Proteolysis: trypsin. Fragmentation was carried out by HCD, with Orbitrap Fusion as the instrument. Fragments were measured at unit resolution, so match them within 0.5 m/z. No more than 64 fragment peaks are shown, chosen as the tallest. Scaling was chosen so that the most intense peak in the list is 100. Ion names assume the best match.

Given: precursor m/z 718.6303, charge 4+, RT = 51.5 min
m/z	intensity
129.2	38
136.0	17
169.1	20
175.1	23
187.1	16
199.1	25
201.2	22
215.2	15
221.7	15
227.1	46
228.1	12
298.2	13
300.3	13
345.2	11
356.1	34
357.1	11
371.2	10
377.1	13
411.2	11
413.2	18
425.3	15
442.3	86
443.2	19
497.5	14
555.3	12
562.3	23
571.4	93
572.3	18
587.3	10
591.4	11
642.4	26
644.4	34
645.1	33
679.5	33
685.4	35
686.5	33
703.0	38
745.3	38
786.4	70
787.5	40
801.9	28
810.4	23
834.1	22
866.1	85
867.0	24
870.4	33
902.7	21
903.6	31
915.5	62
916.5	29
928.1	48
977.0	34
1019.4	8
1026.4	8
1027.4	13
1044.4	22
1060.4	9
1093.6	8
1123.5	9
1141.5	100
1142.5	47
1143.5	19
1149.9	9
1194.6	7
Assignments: y1 175.1, y3 345.2, y4 442.3, y4²⁺ 221.7, y5 555.3, y6 642.4, y8 786.4, y9 915.5, y10 1044.4, y11 1141.5, y11²⁺ 571.4, b13²⁺ 745.3, b13³⁺ 497.5, b14²⁺ 801.9, b15²⁺ 866.1, y4-NH3 425.3, y10-H2O 1026.4, y10-NH3 1027.4, y11-H2O 1123.5, b4-H2O or y11-H2O²⁺ 562.3, y4 M+1 443.2, y8 M+1 787.5, y9 M+1 916.5, y11 M+1 1142.5
Possible sequences:
1) FM(+15.99)REQSKPVTIVGLQPEEGSSIPGIR: 0.90
Mods: oxidation on M2
Chemical formula: C125H207N35O40S
Calculated mass: 2870.4960 Da
Precursor error: -1.4 ppm
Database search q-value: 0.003